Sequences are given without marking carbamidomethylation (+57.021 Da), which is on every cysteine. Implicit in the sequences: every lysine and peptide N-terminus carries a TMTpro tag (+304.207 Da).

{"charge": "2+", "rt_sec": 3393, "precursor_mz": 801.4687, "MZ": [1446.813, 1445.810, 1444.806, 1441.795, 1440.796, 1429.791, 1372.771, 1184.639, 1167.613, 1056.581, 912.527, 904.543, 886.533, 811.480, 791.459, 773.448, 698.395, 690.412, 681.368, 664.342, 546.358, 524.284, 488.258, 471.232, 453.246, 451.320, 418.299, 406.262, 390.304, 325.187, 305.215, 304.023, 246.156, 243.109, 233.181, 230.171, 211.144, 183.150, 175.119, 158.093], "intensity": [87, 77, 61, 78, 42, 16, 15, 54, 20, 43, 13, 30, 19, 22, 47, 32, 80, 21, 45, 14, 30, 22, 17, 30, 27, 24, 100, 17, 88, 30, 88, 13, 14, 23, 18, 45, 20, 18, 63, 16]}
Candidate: IQGSTIPINQAR
Chance of being right: 99%
Not ruled out: nothing close
Chemical formula: C63[13C]7H121N19[15N]2O21
Monoisotopic mass: 1600.9221 Da
Matched intensity: 67%
Bond coverage: 8 of 11
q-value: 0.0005
From protein: 10-formyltetrahydrofolate dehydrogenase (Aldh1l2, A0A8I5ZRH3)
Residues: 561-572
Species: Rattus norvegicus
Measured neutral mass: 1600.923 Da
Order taken from the database: G3-S4, P7-I8, N9-Q10
Matched peaks: y1-NH3 (158.093); y1 (175.119); internal IP-CO (183.150); internal IP (211.144); internal NQ (243.109); y2 (246.156); whole tag (305.215); internal PIN (325.187); a1 (390.304); b1 (418.299); internal PINQ (453.246); y4-NH3 (471.232); y4 (488.258); internal PINQA (524.284); b2 (546.358); y6-NH3 (681.368); b4 (690.412); y6 (698.395); b5-H2O (773.448); b5 (791.459); y7 (811.480); b6-H2O (886.533); b6 (904.543); y8 (912.527); y10 (1056.581); y11-NH3 (1167.613); y11 (1184.639)

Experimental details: Sample species: Rattus norvegicus. Protease: trypsin. The fragmentation method was HCD, and the measurements were made on Q Exactive HF.